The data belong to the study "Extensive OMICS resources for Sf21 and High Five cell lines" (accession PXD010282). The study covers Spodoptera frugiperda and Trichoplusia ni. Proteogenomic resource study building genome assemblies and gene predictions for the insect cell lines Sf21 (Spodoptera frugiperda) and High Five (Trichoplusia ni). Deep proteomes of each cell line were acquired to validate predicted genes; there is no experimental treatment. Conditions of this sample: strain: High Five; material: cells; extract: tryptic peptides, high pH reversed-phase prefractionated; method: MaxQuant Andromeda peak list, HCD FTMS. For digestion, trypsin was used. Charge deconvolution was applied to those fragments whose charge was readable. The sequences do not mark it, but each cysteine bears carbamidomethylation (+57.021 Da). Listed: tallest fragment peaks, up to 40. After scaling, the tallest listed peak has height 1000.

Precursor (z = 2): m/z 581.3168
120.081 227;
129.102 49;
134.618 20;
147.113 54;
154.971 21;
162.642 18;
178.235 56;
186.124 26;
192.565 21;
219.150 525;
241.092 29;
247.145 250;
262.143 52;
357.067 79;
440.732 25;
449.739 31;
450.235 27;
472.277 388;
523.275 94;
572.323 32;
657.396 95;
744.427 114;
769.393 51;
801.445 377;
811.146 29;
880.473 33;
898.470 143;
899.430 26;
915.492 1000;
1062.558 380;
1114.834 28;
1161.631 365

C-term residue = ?
Lysine (K).

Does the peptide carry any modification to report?
The answer is no.

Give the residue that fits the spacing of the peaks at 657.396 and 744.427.
Peak-to-peak difference 87.031; matches serine (S), residue mass 87.032.

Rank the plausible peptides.
VFNGSGKPIDK
Match confidence: 99%

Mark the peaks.
  147.11 y1+
  262.14 y2+
  472.28 y4+
  657.40 y6+
  744.43 y7+
  801.45 y8+
  915.49 y9+
  1062.56 y10+
  247.15 b2+
  129.10 y1-H2O+
  898.47 y9-NH3+
  449.74 y9-NH3++
  523.28 y10-NH3++
  769.39 b8-H2O+
  219.15 a2+
  1161.63 precursor+
  186.12 int. GK
  120.08 immonium F

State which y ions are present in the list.
y1, y2, y4, y6, y7, y8, y9 and y10.

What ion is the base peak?
The ion at m/z 915.492 is y9+, corresponding to the last 9 residues (NGSGKPIDK), charge 1+.